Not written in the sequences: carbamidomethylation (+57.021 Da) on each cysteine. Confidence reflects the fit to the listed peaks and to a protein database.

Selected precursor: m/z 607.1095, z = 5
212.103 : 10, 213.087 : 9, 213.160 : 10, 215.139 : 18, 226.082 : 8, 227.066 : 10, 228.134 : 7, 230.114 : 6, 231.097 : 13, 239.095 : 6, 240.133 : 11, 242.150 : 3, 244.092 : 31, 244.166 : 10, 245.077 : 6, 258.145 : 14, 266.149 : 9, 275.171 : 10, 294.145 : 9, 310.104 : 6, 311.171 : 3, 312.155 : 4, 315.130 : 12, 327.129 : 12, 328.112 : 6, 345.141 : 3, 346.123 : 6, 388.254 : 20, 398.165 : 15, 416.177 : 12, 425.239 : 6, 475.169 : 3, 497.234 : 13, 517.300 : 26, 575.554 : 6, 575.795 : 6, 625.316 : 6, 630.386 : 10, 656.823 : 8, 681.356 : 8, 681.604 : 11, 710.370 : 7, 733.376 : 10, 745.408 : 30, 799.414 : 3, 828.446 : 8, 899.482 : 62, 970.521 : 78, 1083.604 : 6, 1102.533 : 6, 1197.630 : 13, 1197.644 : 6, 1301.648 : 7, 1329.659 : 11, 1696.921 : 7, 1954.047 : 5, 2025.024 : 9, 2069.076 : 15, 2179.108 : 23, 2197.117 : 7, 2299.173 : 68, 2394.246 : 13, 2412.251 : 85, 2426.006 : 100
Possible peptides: no reliable match
Observed mass: 3030.511 Da

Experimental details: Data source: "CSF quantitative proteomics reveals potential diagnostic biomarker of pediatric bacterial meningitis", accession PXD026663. Organism: Homo sapiens. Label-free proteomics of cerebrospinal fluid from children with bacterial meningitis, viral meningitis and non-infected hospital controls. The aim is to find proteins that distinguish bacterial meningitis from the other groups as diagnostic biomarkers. Protein cleavage by trypsin. The mass spectrometer was Q Exactive. Fragment peaks have been charge-reduced to 1+ wherever their charge could be determined.